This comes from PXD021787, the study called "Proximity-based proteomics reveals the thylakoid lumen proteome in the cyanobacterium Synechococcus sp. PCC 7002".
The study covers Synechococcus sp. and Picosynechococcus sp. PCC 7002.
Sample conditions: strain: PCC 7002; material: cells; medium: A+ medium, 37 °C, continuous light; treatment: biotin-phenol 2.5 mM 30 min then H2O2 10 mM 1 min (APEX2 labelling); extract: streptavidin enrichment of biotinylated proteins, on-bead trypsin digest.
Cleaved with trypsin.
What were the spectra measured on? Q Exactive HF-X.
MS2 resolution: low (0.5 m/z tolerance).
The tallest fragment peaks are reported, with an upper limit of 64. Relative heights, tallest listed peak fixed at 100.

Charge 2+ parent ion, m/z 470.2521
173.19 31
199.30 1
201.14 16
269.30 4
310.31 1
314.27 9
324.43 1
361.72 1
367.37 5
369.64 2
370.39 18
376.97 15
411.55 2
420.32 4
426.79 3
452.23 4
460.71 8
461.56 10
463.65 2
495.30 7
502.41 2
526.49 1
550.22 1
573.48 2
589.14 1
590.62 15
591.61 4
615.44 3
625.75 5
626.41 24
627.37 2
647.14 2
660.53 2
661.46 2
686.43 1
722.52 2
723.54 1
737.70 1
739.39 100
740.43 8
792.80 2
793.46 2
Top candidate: SLLMQGYK, 99%
Modified residues: none | Formula: C42H70N10O12S | Calculated mass: 938.4895 Da | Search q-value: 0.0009 | Neutral mass: 938.490 Da
Annotation: 367.37 -> y3, 495.30 -> y4, 626.41 -> y5, 739.39 -> y6, 370.39 -> y6^2, 426.79 -> y7^2, 201.14 -> b2, 314.27 -> b3, 793.46 -> b7, 173.19 -> a2, 461.56 -> precursor-H2O^2, 627.37 -> y5 iso1, 740.43 -> y6 iso1